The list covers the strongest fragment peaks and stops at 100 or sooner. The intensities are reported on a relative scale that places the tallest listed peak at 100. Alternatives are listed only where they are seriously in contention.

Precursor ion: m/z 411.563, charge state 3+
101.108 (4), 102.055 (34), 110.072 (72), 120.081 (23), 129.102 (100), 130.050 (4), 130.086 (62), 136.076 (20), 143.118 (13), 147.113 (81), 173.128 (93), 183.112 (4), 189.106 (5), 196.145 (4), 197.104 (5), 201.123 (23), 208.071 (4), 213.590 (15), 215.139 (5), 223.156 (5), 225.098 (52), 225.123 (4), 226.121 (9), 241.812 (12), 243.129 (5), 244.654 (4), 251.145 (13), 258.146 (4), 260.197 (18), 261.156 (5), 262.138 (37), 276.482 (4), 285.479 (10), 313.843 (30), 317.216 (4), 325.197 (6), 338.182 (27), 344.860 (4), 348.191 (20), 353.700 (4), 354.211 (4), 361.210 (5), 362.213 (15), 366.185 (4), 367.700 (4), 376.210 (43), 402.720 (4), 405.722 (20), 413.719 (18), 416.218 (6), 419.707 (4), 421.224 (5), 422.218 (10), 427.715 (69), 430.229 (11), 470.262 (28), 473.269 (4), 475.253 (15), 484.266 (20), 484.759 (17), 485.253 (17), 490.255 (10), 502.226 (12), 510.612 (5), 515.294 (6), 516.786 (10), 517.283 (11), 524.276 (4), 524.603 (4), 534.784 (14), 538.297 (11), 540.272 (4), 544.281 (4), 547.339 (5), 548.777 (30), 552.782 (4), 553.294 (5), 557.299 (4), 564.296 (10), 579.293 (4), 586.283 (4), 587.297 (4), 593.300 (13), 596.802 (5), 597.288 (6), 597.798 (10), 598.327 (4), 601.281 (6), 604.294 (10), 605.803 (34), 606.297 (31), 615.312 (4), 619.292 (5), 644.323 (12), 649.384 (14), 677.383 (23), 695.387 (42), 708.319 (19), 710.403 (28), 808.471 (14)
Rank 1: SLSHLPLHSNK (prob. 99%)
Modified residues: none; Theoretical neutral mass: 1231.6673 Da; Intensity explained: 40%; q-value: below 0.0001; From protein: Transmembrane protein 106B (Tmem106b, Q80X71); Order not fixed by the main ion series: S1-L2
Assignments: {"101.108": "imm. K", "110.072": "imm. H", "129.102": "y1-H2O+", "130.086": "y1-NH3+", "147.113": "y1+", "173.128": "a2+", "183.112": "b2-H2O+", "201.123": "b2+", "243.129": "y4++", "261.156": "y2+", "338.182": "int LSH", "344.860": "y9+++", "348.191": "y3+", "473.269": "y8++", "485.253": "y4+", "516.786": "y9++", "517.283": "y9++ isotope", "534.784": "b10-H2O++", "538.297": "b5+", "598.327": "y5+", "677.383": "y6-H2O+", "695.387": "y6+", "808.471": "y7+"}

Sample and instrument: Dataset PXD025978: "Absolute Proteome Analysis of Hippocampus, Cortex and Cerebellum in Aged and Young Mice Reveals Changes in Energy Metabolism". The biological material was derived from Mus musculus. Sample details: strain: C57BL/10J; extract: SDS lysate, MED FASP LysC and trypsin digest. The protease used was trypsin. Acquisition details: instrument Q Exactive HF, fragmentation HCD.